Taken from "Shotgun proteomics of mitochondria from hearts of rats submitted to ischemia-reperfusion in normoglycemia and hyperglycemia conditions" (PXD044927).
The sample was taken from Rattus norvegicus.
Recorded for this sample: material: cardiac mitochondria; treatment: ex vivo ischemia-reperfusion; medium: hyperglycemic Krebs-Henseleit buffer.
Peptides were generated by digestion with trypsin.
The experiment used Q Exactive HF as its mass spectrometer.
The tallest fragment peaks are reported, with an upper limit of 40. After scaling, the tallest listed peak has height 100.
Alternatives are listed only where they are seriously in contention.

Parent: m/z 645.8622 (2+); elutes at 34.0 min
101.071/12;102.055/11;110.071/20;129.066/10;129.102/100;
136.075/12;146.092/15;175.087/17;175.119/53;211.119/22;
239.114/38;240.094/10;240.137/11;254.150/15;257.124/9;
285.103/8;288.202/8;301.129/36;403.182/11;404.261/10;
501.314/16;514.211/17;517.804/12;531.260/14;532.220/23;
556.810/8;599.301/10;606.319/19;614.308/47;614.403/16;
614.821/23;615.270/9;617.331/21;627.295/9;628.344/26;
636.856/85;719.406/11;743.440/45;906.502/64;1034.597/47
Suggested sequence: QQKYEINVLR (0.99)
Formula: C57H95N17O17 | Calculated monoisotopic mass: 1289.7092 Da | Precursor error: +0.5 ppm | Share of listed intensity explained: 48% | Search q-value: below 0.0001 | From protein: Troponin T, cardiac muscle (Tnnt2, P50753) | Residues: 267-276 | Observed mass: 1289.710 Da
Fragment assignments: y1 at 175.12, y2 at 288.20, y4 at 501.31, y5 at 614.40, y6 at 743.44, y7 at 906.50, y8 at 1034.60, y8²⁺ at 517.80, b2 at 257.12, b2-H2O at 239.11, b2-NH3 at 240.09, b4-NH3 at 531.26, a1 at 101.07, p-H2O²⁺ at 636.86, Imm-E at 102.06, Imm-Y at 136.08